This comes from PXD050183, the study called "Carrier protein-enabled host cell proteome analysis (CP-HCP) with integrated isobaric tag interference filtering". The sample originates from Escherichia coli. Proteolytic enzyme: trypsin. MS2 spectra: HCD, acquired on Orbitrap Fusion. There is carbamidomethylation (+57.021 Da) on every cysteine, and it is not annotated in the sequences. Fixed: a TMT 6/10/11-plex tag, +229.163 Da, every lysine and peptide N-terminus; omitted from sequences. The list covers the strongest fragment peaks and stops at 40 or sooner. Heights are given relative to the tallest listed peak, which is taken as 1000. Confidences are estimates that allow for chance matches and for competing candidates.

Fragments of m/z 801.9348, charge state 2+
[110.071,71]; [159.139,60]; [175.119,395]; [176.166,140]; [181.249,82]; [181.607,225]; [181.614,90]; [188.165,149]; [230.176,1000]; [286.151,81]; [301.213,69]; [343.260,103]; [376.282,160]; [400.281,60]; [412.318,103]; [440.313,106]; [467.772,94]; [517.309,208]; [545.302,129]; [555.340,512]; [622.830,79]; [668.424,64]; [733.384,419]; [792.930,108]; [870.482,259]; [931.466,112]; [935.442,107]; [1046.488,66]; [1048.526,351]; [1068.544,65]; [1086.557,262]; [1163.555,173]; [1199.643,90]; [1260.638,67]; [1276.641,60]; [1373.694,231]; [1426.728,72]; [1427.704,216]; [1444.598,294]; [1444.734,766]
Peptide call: PIDISDSELTQR (99%)
Calculated mass: 1601.8464 Da
Bonds covered: 8 of 11
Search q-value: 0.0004
Observed mass: 1601.855 Da
Termini: one end was not made by the enzyme
Residues whose order the peaks leave open: S5-D6, S7-E8, T10-Q11
Labelled peaks:
m/z 175.119: y1
m/z 286.151: y2-NH3
m/z 412.318: a2
m/z 440.313: b2
m/z 517.309: y4
m/z 555.340: b3
m/z 668.424: b4
m/z 733.384: y6
m/z 792.930: prec-H2O 2+
m/z 870.482: b6
m/z 935.442: y8
m/z 1048.526: y9
m/z 1068.544: b8-H2O
m/z 1086.557: b8
m/z 1163.555: y10
m/z 1199.643: b9
m/z 1276.641: y11